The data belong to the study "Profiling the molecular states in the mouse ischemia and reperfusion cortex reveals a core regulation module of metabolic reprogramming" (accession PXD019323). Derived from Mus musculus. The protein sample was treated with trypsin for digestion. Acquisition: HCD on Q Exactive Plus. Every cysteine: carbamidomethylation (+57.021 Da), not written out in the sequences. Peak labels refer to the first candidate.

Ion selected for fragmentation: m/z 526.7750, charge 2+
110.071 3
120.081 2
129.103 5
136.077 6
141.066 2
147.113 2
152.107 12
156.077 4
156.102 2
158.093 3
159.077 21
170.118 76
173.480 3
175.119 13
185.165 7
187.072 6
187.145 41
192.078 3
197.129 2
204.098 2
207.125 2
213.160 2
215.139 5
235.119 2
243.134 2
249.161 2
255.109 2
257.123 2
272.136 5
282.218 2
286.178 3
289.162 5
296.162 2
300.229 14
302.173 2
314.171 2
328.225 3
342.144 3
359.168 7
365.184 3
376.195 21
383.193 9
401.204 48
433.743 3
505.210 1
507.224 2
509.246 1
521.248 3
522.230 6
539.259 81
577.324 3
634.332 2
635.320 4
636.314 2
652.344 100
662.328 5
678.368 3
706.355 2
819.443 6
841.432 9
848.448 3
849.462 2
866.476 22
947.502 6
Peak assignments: 175.119 (y1), 289.162 (y2), 376.195 (y3), 539.259 (y4), 652.344 (y5), 866.476 (y6), 433.743 (y6++), 187.072 (b2), 401.204 (b3), 158.093 (y1-NH3), 272.136 (y2-NH3), 359.168 (y3-NH3), 521.248 (y4-H2O), 522.230 (y4-NH3), 634.332 (y5-H2O), 635.320 (y5-NH3), 383.193 (b3-H2O), 159.077 (a2), 286.178 (internal AK(+86.04)), 300.229 (internal K(+86.04)L-CO), 328.225 (internal K(+86.04)L), 136.077 (imm Y)
Candidate: DAK(+86.04)LYSNR (confidence 0.90)
Molecular formula: C45H73N13O16; Theoretical neutral mass: 1051.5298 Da; Explained intensity: 61%; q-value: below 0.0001; Residues the ladder does not order: D1-A2